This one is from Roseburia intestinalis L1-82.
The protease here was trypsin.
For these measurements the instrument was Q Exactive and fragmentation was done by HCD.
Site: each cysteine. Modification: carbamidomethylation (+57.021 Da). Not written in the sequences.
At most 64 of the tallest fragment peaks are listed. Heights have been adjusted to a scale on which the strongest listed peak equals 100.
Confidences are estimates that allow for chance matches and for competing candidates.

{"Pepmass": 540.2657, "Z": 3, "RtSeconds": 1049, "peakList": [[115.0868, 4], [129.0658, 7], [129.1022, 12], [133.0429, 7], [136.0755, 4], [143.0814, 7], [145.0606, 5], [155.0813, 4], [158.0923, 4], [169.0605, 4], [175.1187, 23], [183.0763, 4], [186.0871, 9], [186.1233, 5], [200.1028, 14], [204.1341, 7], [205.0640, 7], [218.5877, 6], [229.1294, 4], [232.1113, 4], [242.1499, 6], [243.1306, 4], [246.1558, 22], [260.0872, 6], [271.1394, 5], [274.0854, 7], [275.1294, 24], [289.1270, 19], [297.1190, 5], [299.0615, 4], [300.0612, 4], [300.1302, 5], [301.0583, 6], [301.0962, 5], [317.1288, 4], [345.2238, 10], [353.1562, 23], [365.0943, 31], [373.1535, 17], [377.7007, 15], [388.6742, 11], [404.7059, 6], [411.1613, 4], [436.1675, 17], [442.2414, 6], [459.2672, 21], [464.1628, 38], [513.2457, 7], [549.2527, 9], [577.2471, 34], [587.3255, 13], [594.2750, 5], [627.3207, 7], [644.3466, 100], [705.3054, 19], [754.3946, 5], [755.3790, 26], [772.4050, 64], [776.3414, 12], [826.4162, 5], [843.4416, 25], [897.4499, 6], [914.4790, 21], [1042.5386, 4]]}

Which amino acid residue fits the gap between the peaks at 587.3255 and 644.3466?
That is a gap of 57.0211, so it matches glycine (G) (residue mass 57.0215).

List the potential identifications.
M[Oxidation]GCVIQAAQGQNVAR (99%)

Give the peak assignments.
{"y1": 175.12, "y2": 246.16, "y3": 345.22, "y4": 459.27, "y5": 587.33, "y6": 644.35, "y7": 772.41, "y8": 843.44, "y9": 914.48, "y10": 1042.54, "b2": 205.06, "b3": 365.09, "b4": 464.16, "b5": 577.25, "b6": 705.31, "b7": 776.34, "y1-NH3": 158.09, "y2-NH3": 229.13, "y4-NH3": 442.24, "y6-NH3": 627.32, "y7-NH3": 755.38, "y8-NH3": 826.42, "y9-NH3": 897.45, "b3-CH4SO": 301.10, "b5-CH4SO": 513.25, "a4": 436.17, "a5": 549.25, "AA-CO internal": 115.09, "AA internal": 143.08, "QG internal": 186.09, "QA internal": 200.10, "IQ internal": 242.15, "QAA internal": 271.14, "GQN internal": 300.13, "GCV internal": 317.13, "immonium C(cam)": 133.04}

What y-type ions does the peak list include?
y1, y2, y3, y4, y5, y6, y7, y8, y9 and y10.